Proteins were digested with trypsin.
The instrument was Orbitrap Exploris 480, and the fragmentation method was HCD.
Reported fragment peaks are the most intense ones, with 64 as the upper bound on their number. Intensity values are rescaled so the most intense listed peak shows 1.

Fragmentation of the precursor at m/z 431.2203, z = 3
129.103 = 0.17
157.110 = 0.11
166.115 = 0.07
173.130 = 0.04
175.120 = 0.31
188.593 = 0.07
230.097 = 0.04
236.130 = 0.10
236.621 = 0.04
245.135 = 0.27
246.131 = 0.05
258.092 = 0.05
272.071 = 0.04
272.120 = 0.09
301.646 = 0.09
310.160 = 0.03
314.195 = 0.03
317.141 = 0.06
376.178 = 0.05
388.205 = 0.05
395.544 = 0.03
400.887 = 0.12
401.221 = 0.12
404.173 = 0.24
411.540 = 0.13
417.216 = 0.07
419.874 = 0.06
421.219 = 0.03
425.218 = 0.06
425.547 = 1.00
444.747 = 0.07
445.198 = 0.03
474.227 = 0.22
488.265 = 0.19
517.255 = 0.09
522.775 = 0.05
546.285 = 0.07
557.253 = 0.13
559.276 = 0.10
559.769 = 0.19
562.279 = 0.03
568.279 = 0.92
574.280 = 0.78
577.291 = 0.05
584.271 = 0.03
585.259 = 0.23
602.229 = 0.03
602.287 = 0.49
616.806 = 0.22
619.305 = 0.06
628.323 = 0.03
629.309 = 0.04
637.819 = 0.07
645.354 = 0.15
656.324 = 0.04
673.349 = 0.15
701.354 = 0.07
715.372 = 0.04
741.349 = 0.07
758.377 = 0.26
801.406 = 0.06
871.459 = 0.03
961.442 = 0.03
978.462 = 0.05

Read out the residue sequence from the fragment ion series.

The precursor at m/z 431.2203, charge 3+, has a neutral mass of 1290.639 Da.

b ladder, starting at 1.007 for a proton, read from the N-terminus:
b2 317.141: +316.134 = a gap that could be C(+57.02) + R
b3 404.173: +87.032 = S
b4 517.255: +113.082 = L/I
b5 574.280: +57.025 = G
b6 673.349: +99.069 = V
b7 801.406: +128.057 = Q
b8 961.442: +160.036 = C(+57.02)
MH+ - H2O - last b ion: 312.19 = tentatively R + R

The steps fix [316.134]SLGVQC[Carbamidomethyl][312.19], where a mass stands for residues that they leave open. Mass does not tell L from I, so L stands for either.

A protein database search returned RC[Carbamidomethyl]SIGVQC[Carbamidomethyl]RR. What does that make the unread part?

316.134: RC[Carbamidomethyl], 316.132 by calculation
312.19: RR, 312.202 by calculation
The peptide's calculated mass is 1290.640 Da.

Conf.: 99%
Fragment ions: 175.120 = y1+; 166.115 = y2++; 246.131 = y3++; 310.160 = y4++; 388.205 = y6++; 444.747 = y7++; 488.265 = y8++; 568.279 = y9++; 317.141 = b2+; 404.173 = b3+; 517.255 = b4+; 574.280 = b5+; 673.349 = b6+; 801.406 = b7+; 961.442 = b8+; 559.276 = b9++; 157.110 = y1-H2O+; 314.195 = y2-NH3+; 474.227 = y3-NH3+; 602.287 = y4-NH3+; 301.646 = y4-NH3++; 701.354 = y5-NH3+; 758.377 = y6-NH3+; 871.459 = y7-NH3+; 559.769 = y9-NH3++; 557.253 = b5-NH3+; 656.324 = b6-NH3+; 376.178 = a3+; 546.285 = a5+; 645.354 = a6+; 425.218 = precursor-H2O+++; 425.547 = precursor-NH3+++; 445.198 = int QC[Carbamidomethyl]R